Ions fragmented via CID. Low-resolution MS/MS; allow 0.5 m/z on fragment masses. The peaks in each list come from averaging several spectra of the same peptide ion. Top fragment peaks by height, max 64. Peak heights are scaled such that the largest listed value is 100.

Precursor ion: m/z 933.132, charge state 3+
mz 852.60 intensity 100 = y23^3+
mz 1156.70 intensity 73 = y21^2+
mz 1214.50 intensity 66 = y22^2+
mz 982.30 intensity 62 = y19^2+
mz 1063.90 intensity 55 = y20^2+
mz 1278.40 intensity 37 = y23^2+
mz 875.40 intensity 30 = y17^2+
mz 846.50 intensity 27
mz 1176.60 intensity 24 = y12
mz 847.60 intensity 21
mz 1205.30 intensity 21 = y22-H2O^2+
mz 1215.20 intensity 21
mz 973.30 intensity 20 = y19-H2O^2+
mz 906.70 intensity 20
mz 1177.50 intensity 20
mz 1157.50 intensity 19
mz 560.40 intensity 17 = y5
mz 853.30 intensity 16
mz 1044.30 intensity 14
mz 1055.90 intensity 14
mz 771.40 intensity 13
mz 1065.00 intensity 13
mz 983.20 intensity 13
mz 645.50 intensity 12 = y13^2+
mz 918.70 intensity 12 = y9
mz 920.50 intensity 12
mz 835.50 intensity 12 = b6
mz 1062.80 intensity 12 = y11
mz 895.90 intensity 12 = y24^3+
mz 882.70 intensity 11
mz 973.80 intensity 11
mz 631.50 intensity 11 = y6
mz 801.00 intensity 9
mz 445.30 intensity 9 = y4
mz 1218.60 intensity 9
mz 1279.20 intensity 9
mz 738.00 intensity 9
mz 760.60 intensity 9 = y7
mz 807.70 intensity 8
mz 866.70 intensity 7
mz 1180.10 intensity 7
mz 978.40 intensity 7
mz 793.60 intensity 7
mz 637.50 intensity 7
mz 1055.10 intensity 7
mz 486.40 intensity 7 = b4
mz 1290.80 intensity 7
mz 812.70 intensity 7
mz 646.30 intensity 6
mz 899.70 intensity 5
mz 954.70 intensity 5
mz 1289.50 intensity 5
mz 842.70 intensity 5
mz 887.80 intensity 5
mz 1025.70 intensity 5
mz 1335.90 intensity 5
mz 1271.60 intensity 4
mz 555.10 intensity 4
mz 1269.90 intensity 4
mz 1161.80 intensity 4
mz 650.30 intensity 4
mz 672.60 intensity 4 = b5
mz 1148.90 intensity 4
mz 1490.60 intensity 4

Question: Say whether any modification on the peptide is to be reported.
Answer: No.

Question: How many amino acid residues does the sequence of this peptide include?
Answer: 25 amino acid residues.

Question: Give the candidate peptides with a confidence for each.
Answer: IEKDWYTLMNTIINGSASEADAARK, almost certain

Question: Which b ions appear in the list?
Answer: b4, b5 and b6.

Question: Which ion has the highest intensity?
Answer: m/z 852.60 corresponds to y23^3+, i.e. the last 23 residues (KDWYTLMNTIINGSASEADAARK), charge 3+.

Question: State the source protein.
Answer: Stringent starvation protein A (sspA, P0ACA3), residues 106 to 130.

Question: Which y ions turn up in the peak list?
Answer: y4, y5, y6, y7, y9, y11, y12, y13, y17, y19, y20, y21, y22, y23 and y24.